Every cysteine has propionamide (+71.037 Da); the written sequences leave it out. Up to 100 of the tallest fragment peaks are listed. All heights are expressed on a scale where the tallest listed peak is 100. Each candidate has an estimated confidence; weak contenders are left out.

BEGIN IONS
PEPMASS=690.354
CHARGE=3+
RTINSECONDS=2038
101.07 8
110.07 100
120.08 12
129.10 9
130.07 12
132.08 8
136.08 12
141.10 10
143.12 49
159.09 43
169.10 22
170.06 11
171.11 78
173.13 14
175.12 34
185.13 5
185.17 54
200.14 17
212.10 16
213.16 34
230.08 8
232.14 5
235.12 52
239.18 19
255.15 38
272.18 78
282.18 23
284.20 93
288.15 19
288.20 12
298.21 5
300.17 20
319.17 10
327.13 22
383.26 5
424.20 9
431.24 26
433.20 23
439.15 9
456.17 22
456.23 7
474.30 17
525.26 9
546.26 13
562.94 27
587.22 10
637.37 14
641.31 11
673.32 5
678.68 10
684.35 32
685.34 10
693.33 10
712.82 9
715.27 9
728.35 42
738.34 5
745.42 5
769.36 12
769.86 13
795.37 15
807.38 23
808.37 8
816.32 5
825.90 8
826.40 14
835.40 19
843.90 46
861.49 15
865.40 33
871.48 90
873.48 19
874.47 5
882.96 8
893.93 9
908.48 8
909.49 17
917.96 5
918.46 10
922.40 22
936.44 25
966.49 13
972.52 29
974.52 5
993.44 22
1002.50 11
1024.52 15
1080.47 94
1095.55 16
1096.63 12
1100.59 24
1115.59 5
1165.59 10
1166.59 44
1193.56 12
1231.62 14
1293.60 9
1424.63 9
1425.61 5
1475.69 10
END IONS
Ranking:
1. HPALILMDELAHSNAHGSR - 0.99
Theoretical neutral mass: 2068.0272 Da
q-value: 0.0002
Measured neutral mass: 2068.040 Da
Residues whose order the peaks leave open: A3-L4, D8-E9, N14-A15, G17-S18
Peak annotations: 110.07 (immonium H) | 235.12 (b2) | 728.35 (y7) | 175.12 (y1) | 865.40 (y8) | 684.35 (precursor-H2O^3+) | 936.44 (y9) | 433.20 (y8^2+) | 282.18 (int. PAL) | 288.15 (b3-H2O) | 873.48 (b8-H2O) | 826.40 (y15^2+ isotope) | 966.49 (y18^2+) | 769.86 (y14^2+ isotope) | 769.36 (y14^2+) | 1002.50 (b9-H2O) | 641.31 (y6) | 319.17 (y3) | 918.46 (y17^2+ isotope) | 712.82 (y13^2+) | 1424.63 (y13) | 1293.60 (y12) | 424.20 (y8-H2O^2+) | 525.26 (y10^2+) | 825.90 (y15^2+) | 456.23 (y4) | 298.21 (int. ALI) | 1115.59 (b10-H2O) | 917.96 (y17^2+)
Probable co-eluting peptide: AVIVPNDEMQTPHYSVLR (3+, m/z 690.35): 171.11 (b2) | 284.20 (b3) | 288.20 (y2) | 383.26 (b4) | 474.30 (y4) | 637.37 (y5) | 871.48 (y7) | 972.52 (y8) | 1231.62 (y10)

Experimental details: Enzyme used for proteolysis: trypsin. Instrument used: Q Exactive.